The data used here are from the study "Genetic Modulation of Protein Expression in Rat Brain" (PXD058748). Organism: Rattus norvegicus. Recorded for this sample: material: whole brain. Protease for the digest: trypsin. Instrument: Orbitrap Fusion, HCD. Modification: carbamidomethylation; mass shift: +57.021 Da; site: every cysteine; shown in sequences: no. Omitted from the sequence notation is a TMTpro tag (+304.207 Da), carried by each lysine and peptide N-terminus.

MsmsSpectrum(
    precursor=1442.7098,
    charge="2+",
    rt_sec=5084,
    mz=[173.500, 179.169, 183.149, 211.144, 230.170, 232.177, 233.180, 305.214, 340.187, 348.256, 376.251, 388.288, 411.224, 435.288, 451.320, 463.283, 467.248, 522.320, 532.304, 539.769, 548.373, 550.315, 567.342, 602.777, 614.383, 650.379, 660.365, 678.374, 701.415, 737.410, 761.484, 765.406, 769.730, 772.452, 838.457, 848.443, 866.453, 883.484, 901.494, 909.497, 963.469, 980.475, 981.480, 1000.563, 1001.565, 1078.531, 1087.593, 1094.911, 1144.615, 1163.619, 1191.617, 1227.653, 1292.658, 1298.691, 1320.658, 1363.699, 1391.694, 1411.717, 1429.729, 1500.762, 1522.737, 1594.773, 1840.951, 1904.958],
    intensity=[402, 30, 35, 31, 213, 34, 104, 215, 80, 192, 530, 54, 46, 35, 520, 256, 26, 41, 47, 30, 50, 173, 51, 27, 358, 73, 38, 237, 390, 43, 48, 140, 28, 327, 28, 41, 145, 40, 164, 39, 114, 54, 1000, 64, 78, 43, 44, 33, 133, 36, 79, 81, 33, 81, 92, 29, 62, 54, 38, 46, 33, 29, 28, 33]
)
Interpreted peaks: 451.320: y_1 +K, 614.383: y_2 +Y, 701.415: y_3 +S, 772.452: y_4 +A, 901.494: y_5 +E, 1000.563: y_6 +V, 1087.593: y_7 +S, 1144.615: y_8 +G, 376.251: b_1 +A, 463.283: b_2 +S, 550.315: b_3 +S, 678.374: b_4 +Q, 765.406: b_5 +S, 866.453: b_6 +T, 981.480: b_7 +D, 1078.531: b_8 +P, 1191.617: b_9 +L, 1320.658: b_10 +E, 1391.694: b_11 +A, 1522.737: b_12 +M, 883.484: y_5-H2O, 1227.653: y_9-CH4SO, 1298.691: y_10-CH4SO, 1429.729: y_11-CH4SO, 1500.762: y_12-CH4SO, 532.304: b_3-H2O, 660.365: b_4-H2O, 848.443: b_6-H2O, 963.469: b_7-H2O, 348.256: a_1, 435.288: a_2, 522.320: a_3, 650.379: a_4, 737.410: a_5, 838.457: a_6, 1163.619: a_9, 1292.658: a_10, 1363.699: a_11, 183.149: PL-CO internal, 211.144: PL internal, 340.187: PLE internal, 411.224: PLEA internal, 305.214: cleaved tag, 1001.565: y_6 isotope
Leading candidate: ASSQSTDPLEAMAM[Oxidation]GSVEASYK
Confidence in the match: likely
Alternatives: ASSQSTDPLEAM[Oxidation]AMGSVEASYK - unlikely
Observed mass: 2883.405 Da